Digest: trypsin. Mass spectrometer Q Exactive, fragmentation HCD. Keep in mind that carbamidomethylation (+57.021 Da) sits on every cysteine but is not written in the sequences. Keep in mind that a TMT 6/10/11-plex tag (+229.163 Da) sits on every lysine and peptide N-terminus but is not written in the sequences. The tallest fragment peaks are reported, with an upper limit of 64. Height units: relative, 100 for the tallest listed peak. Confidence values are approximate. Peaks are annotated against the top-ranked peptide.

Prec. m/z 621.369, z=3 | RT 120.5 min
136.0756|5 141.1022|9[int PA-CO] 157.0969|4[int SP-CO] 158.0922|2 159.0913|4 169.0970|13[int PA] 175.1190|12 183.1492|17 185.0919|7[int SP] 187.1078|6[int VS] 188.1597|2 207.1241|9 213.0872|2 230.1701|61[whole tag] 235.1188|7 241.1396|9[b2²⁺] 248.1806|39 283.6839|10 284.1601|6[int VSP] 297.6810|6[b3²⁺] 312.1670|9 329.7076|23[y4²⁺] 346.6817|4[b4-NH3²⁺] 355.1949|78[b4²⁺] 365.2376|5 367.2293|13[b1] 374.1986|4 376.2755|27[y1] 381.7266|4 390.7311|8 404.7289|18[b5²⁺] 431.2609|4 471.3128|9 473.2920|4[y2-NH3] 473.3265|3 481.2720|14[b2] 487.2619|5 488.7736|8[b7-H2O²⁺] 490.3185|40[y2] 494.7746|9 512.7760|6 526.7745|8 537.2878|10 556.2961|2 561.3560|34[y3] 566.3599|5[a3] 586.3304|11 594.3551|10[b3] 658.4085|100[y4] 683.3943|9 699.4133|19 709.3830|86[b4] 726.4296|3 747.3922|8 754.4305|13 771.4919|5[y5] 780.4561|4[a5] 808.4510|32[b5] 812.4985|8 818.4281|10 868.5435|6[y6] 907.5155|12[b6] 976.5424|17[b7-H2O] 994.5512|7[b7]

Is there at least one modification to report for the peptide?
No modifications to list.

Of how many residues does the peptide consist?
Its length is 13 residues.

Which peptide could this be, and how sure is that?
1. HNLDVVSPIPANK [secure, 99%]

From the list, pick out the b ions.
b1, b2, b3, b4, b5, b6 and b7.

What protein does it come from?
Rho GTPase-activating protein 5 (ARHGAP5, Q13017), residues 759 to 771.

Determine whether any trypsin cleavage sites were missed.
Missed cleavages: none.

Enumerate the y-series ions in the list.
y1, y2, y3, y4, y5 and y6.